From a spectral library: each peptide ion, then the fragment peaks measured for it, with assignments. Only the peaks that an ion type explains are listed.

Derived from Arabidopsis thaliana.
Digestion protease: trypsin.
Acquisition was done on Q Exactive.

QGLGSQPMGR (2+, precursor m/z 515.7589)
460.233	100 [y4+]
506.746	80 [precursor-H2O++]
86.097	78 [imm L/I]
732.346	60 [y7+]
175.119	25 [y1+]
84.045	24 [imm Q-NH3]
101.071	23 [a1+]
186.086	23 [b2+]
168.077	22 [b2-H2O+]
282.145	22 [b3-NH3+]
845.424	19 [y8+]
675.320	17 [y6+]
339.166	17 [b4-NH3+]
902.439	14 [y9+]
232.140	13 [y2+]
299.172	10 [b3+]
588.289	9 [y5+]
443.210	8 [y4-NH3+]
425.212	8 [b5-H2O+]
158.091	8 [a2+]
112.087	7 [imm R-NH3]
216.098	7 [internal SQ]
198.088	6 [internal SQ-H2O]
ID confidence: 0.99

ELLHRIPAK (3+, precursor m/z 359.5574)
86.097	100 [imm L/I]
84.081	47 [imm K-NH3]
361.226	36 [y6++]
129.102	34 [y1-H2O+]
130.086	27 [y1-NH3+]
147.113	23 [y1+]
316.186	21 [b5-H2O++]
353.554	18 [precursor-H2O+++]
215.139	17 [a2+]
110.071	15 [imm H]
417.769	15 [y7++]
372.729	14 [b6-H2O++]
84.045	11 [imm E-H2O]
315.201	10 [y3+]
102.055	8 [a1+]
292.698	8 [y5++]
631.370	7 [b5-H2O+]
744.448	6 [b6-H2O+]
218.150	6 [y2+]
465.779	6 [b8++]
352.715	5 [y6-NH3++]
112.087	5 [imm R-NH3]
407.252	5 [internal LHR]
584.390	4 [y5+]
294.167	4 [internal HR]
251.150	4 [internal LH]
169.097	4 [internal PA]
456.774	3 [b8-H2O++]
721.444	3 [y6+]
241.154	3 [y6+++]
141.101	3 [internal PA-CO]
225.124	2 [b2-H2O+]
101.108	2 [imm K]
438.282	2 [internal RIPA]
158.105	2 [y3++]
ID confidence: 0.99

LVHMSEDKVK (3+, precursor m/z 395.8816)
86.097	100 [imm L/I]
129.102	79 [y1-H2O+]
84.081	55 [imm K-NH3]
110.071	50 [imm H]
185.165	23 [a2+]
104.053	19 [imm M]
147.113	19 [y1+]
487.242	15 [y8++]
102.055	13 [imm E]
130.087	12 [y1-NH3+]
213.160	9 [b2+]
84.045	8 [imm E-H2O]
836.413	7 [y7+]
705.373	7 [y6+]
350.218	7 [b3+]
325.163	6 [y8+++]
478.235	6 [y8-H2O++]
246.181	5 [y2+]
536.776	4 [y9++]
101.108	4 [imm K]
ID confidence: 0.99

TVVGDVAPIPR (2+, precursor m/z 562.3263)
173.128	100 [a2+]
86.097	86 [imm L/I]
923.537	54 [y9+]
201.123	51 [b2+]
482.307	38 [y4+]
824.456	33 [y8+]
652.411	24 [y6+]
553.349	21 [y5+]
175.120	13 [y1+]
ID confidence: 0.99

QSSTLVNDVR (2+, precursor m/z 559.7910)
274.186	100 [y2+]
602.325	67 [y5+]
86.097	65 [imm L/I]
503.258	59 [y4+]
903.485	48 [y8+]
550.785	46 [precursor-H2O++]
175.119	39 [y1+]
188.103	39 [a2+]
198.087	31 [b2-H2O+]
84.045	31 [imm Q-NH3]
101.071	26 [a1+]
715.411	25 [y6+]
216.097	24 [b2+]
816.448	21 [y7+]
88.039	20 [imm D]
387.151	16 [b4-NH3+]
827.381	16 [b8-H2O+]
199.073	13 [b2-NH3+]
990.512	13 [y9+]
87.056	9 [imm N]
ID confidence: 0.90